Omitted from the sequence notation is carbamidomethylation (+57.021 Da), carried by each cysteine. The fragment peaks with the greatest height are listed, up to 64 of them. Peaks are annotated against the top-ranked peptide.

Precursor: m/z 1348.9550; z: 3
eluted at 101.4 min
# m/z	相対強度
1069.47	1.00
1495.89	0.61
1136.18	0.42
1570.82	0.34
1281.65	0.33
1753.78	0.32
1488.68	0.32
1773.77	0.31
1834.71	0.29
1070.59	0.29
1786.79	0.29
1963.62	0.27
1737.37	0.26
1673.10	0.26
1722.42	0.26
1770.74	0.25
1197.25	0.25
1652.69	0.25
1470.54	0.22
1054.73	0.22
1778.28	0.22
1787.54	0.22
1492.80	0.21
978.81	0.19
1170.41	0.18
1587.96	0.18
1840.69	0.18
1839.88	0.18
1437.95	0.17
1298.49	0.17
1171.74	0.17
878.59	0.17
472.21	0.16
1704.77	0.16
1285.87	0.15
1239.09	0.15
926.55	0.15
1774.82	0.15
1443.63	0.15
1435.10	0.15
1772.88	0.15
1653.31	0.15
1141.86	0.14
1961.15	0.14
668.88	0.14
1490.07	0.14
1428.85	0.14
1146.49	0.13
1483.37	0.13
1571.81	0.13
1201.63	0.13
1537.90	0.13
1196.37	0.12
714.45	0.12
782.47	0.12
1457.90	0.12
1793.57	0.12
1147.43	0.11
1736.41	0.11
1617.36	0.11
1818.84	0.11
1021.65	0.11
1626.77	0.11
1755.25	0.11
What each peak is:
ion	m/z
y4+	472.21
y9+	1069.47
y10+	1170.41
y11+	1298.49
y15+	1773.77
y20++	1146.49
y21++	1196.37
y23++	1281.65
y27++	1495.89
y31++	1673.10
y33++	1793.57
b16+	1652.69
b17+	1753.78
b19++	978.81
b22++	1136.18
b27++	1437.95
b32++	1722.42
b33++	1786.79
y6+ or y12++	714.45
y9+ isotope	1070.59
y15+ isotope	1774.82
Leading candidate: ETEVIKGPAESPDEGITTTEGEGECEQTPEELEPVEK with an M+1 precursor
Match probability: 85%
Could also be: none in contention
Mods: only the fixed ones
Elemental formula: C168H267N41O72S
From protein: Microtubule associated protein 1B (MAP1B, A0A3Q1MTY6)
Observed mass: 4043.843 Da (M+1 peak)
Order not fixed by the main ion series: E1-V4, I5-K6, G7-E10, S11-E14, G15-I16, E20-E22, G23-E26, P29-L32, P34-K37

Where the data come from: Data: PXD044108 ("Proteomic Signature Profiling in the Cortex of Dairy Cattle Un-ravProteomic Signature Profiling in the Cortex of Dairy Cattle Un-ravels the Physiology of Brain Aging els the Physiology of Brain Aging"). The analysed material came from Bos taurus. Sample conditions: material: brain cortex; health: healthy; treatment: aged (16-24 years). Proteins were proteolysed with trypsin. Fragmentation: CID; instrument: LTQ Orbitrap. The fragment scans are low resolution (about ±0.5 m/z).